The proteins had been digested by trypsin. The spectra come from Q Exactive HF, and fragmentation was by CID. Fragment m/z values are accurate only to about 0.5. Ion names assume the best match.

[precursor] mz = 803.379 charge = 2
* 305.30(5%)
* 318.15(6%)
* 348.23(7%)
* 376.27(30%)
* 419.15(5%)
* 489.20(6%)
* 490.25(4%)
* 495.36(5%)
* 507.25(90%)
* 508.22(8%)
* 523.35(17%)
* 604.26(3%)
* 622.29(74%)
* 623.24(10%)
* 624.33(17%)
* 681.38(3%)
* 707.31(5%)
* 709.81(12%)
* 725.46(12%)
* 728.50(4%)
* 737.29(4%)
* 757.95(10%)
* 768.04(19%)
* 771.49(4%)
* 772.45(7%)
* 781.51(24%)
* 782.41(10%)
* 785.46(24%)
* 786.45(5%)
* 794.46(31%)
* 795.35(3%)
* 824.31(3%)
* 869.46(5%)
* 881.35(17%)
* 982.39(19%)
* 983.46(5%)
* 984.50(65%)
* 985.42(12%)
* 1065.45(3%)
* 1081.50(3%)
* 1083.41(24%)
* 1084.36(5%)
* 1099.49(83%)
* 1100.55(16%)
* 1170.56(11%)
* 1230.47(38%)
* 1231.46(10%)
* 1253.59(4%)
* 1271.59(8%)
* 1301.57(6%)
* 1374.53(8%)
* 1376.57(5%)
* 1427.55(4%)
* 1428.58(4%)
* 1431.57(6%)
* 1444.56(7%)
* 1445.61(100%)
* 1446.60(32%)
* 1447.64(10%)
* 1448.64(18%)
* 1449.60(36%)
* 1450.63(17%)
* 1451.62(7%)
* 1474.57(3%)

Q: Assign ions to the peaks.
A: 318.15 -> y2-NH3, 348.23 -> a1, 376.27 -> b1, 419.15 -> y3-NH3, 489.20 -> y4-H2O, 495.36 -> a2, 507.25 -> y4, 508.22 -> y4 13C, 523.35 -> b2, 604.26 -> y5-H2O, 622.29 -> y5, 623.24 -> y5 13C, 624.33 -> b3, 707.31 -> b4-H2O, 725.46 -> b4, 737.29 -> y6, 782.41 -> b5, 794.46 -> precursor-H2O^2, 824.31 -> y7, 869.46 -> b6, 881.35 -> y8, 982.39 -> y9, 983.46 -> y9 13C, 984.50 -> b7, 985.42 -> b7 13C, 1065.45 -> y10-H2O, 1081.50 -> b8-H2O, 1083.41 -> y10, 1084.36 -> y10 13C, 1099.49 -> b8, 1100.55 -> b8 13C, 1170.56 -> b9, 1230.47 -> y11, 1231.46 -> y11 13C, 1253.59 -> b10-H2O, 1271.59 -> b10, 1431.57 -> b11

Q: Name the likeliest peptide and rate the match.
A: (+304.21)-AFTTGSDDATC(+57.02)R
Match probability: 99%